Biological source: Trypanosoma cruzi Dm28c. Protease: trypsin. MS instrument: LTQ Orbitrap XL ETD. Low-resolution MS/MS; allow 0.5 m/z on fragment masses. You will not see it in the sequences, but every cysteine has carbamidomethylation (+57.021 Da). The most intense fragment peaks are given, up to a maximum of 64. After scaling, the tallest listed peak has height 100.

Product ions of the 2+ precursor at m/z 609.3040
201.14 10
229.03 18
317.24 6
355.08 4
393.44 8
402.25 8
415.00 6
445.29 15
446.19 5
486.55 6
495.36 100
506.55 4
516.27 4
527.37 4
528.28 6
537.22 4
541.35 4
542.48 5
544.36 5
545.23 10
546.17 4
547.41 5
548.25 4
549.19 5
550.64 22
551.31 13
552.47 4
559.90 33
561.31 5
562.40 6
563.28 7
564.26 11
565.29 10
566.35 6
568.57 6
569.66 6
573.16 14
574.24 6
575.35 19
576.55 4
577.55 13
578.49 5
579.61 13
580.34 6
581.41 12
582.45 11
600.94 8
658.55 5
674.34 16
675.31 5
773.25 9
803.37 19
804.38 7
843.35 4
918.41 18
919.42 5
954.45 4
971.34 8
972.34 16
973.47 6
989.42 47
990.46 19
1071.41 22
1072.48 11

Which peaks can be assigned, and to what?
201.14 → a2
229.03 → b2
317.24 → y3
402.25 → y7++
415.00 → b4
445.29 → y4
446.19 → y4 isotope
495.36 → y9++
516.27 → a5
559.90 → y10++
674.34 → y6
675.31 → y6 isotope
773.25 → b7
803.37 → y7
804.38 → y7 isotope
918.41 → y8
919.42 → y8 isotope
954.45 → b9-H2O
971.34 → y9-H2O
972.34 → b9
973.47 → b9 isotope
989.42 → y9
990.46 → y9 isotope
1071.41 → b10
1072.48 → b10 isotope

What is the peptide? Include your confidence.
VEADENDKAVK
Conf.: 0.99

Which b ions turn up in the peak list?
b2, b4, b7, b9 and b10.